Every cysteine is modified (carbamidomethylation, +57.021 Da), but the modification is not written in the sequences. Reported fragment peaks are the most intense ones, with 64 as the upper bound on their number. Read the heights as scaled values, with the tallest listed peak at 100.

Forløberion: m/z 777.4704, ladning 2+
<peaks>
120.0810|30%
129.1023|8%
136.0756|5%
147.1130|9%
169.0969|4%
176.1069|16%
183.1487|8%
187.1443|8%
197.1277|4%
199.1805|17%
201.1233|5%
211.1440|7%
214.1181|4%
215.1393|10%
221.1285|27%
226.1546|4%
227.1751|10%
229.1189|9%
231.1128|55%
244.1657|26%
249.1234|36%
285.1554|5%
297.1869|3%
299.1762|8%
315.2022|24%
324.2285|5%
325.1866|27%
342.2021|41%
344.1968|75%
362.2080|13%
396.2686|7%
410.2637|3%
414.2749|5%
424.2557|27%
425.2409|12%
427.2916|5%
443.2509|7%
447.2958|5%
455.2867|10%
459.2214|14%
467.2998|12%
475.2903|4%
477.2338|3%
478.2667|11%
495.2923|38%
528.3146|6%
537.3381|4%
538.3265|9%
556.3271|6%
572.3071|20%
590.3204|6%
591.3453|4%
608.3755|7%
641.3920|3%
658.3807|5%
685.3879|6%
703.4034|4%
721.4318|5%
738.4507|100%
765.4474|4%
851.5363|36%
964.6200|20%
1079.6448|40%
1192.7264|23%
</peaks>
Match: FTIIDLLPLNVAPK
Probability: 0.99
Alternatives: nothing close
Modified residues: none
Chemical formula: C75H124N16O19
Bonds covered: 12 of 13
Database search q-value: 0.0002
Order taken from the database: F1-T2
Peak labels: Imm-F at 120.0810, y1-H2O at 129.1023, y1 at 147.1130, int. AP at 169.0969, int. LP-CO at 183.1487, int. TI-CO at 187.1443, int. TI-H2O at 197.1277, int. II-CO at 199.1805, int. ID-CO at 201.1233, int. LP at 211.1440, int. NV at 214.1181, int. TI at 215.1393, a2 at 221.1285, y2-H2O at 226.1546, int. II at 227.1751, int. ID at 229.1189, b2-H2O at 231.1128, y2 at 244.1657, b2 at 249.1234, int. NVA at 285.1554, y3 at 315.2022, int. LLP at 324.2285, int. PLN at 325.1866, int. IID at 342.2021, b3-H2O at 344.1968, b3 at 362.2080, y4 at 414.2749, int. PLNV at 424.2557, int. TIID at 443.2509, a4 at 447.2958, int. IIDL at 455.2867, b4 at 475.2903, int. PLNVA at 495.2923, y5 at 528.3146, b5-H2O at 572.3071, b5 at 590.3204, y6 at 641.3920, b6-H2O at 685.3879, b6 at 703.4034, y7-NH3 at 721.4318, y7 at 738.4507, y8 at 851.5363, y9 at 964.6200, y10 at 1079.6448, y11 at 1192.7264

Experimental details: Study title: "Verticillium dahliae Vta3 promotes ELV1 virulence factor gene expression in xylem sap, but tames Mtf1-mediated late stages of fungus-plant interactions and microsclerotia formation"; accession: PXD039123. Source species: Verticillium dahliae JR2. Experimental condition: strain: JR2; material: mycelium; medium: potato dextrose medium; time: 5 days growth; extract: GFP-Trap pull-down eluate. Digested with trypsin. Tandem mass spectra were obtained on Q Exactive HF. Processing: isotope clusters collapsed and converted to charge 1; other peaks left as measured.